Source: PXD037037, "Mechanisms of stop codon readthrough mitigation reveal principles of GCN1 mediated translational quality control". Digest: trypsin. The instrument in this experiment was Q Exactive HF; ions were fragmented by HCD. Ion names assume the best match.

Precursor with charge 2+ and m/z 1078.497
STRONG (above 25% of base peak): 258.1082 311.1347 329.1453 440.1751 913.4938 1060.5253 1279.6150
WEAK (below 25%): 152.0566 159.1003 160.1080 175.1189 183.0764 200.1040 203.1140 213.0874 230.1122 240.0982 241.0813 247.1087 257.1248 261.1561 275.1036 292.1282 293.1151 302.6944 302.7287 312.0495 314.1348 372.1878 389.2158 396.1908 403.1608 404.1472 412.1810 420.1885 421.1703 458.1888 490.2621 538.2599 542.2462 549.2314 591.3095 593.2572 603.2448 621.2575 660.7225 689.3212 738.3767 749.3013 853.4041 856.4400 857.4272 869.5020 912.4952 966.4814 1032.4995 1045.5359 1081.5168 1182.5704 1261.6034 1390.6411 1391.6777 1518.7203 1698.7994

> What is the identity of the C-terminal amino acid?
K (lysine).

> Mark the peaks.
261.1561  y3
389.2158  y4
490.2621  y5
591.3095  y6
738.3767  y7
853.4041  y8
966.4814  y9
1081.5168  y10
1182.5704  y11
1279.6150  y12
1698.7994  y15
329.1453  b3
458.1888  b4
621.2575  b5
372.1878  y4-NH3
1261.6034  y12-H2O
1390.6411  y13-NH3
1518.7203  y14-NH3
183.0764  b2-H2O
311.1347  b3-H2O
440.1751  b4-H2O
603.2448  b5-H2O
593.2572  a5
200.1040  int AQ
230.1122  int TQ
240.0982  int QE-H2O
257.1248  int QQ
258.1082  int QE
275.1036  int EY-H2O
292.1282  int YQ
293.1151  int EY
314.1348  int PTD
403.1608  int QEY-H2O
420.1885  int YQQ
421.1703  int QEY
542.2462  int PTDID
549.2314  int QEYQ

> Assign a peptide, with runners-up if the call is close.
EAQEYQQPTDIDFTTQGGK, 0.90 / EQAEYQQPTDIDFTTQGGK, 0.05
The order of two neighbouring residues is in doubt.

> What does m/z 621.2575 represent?
m/z 621.2575 corresponds to b5, i.e. the first 5 residues (EAQEY), charge 1+.